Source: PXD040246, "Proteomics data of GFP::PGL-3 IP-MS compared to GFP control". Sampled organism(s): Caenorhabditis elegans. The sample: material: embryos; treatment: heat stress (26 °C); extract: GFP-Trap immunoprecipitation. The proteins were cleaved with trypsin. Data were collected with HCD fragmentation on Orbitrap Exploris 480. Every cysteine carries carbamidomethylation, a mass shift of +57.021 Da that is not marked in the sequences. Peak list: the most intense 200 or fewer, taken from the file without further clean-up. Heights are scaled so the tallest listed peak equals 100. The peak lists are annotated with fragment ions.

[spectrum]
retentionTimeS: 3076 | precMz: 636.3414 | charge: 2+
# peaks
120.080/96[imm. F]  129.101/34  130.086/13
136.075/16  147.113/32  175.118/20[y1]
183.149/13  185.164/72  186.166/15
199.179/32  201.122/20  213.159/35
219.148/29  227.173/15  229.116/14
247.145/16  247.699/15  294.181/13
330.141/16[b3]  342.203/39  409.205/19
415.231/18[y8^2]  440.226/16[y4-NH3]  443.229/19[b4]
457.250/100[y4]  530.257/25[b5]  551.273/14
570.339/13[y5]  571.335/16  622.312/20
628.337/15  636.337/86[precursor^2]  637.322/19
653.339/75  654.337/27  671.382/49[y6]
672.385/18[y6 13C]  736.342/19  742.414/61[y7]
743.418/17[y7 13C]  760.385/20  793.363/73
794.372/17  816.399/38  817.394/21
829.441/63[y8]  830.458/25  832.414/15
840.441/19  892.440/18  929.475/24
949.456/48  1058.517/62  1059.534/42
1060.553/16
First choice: [Gln->pyro-Glu]-QAFLSATIPNAR (very high)
Modifications: cyclisation to pyroglutamate on the N-terminus; Chemical formula: C57H90N16O17; Theoretical neutral mass: 1270.6670 Da; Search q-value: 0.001; Organism: Caenorhabditis elegans; Order not shown by the fragments: Q1-F3, P9-A11